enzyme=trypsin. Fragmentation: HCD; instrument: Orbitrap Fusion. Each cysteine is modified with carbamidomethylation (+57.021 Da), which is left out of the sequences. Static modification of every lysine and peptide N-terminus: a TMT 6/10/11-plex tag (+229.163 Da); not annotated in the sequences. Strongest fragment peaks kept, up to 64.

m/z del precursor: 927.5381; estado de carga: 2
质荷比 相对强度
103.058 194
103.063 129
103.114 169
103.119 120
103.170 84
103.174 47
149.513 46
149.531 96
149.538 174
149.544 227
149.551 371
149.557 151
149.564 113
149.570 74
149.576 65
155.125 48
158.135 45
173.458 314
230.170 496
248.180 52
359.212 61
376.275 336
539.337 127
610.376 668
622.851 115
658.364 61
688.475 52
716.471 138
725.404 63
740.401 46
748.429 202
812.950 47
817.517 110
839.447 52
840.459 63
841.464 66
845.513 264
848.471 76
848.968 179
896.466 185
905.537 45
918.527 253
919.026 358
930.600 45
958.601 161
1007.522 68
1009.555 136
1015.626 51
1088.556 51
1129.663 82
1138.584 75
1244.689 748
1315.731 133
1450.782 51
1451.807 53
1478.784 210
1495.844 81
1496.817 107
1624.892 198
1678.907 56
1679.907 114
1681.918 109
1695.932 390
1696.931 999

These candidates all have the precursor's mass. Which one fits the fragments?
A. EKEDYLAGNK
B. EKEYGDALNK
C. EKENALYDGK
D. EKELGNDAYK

Selected: D, EKELGNDAYK.

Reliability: confident
Explained peaks: cleaved tag = 230.170, b1+ = 359.212, y1+ = 376.275, y2+ = 539.337, y3+ = 610.376, b7++ = 622.851, b8++ = 658.364, a2+ = 688.475, b2+ = 716.471, y4+ = 725.404, y9++ = 748.429, a3+ = 817.517, y5+ = 839.447, b3+ = 845.513, y6+ = 896.466, prec-H2O++ = 918.527, prec-NH3++ = 919.026, a4+ = 930.600, b4+ = 958.601, y7+ = 1009.555, b5+ = 1015.626, b6+ = 1129.663, y8+ = 1138.584, b7+ = 1244.689, b8+ = 1315.731, b9+ = 1478.784, y9+ = 1495.844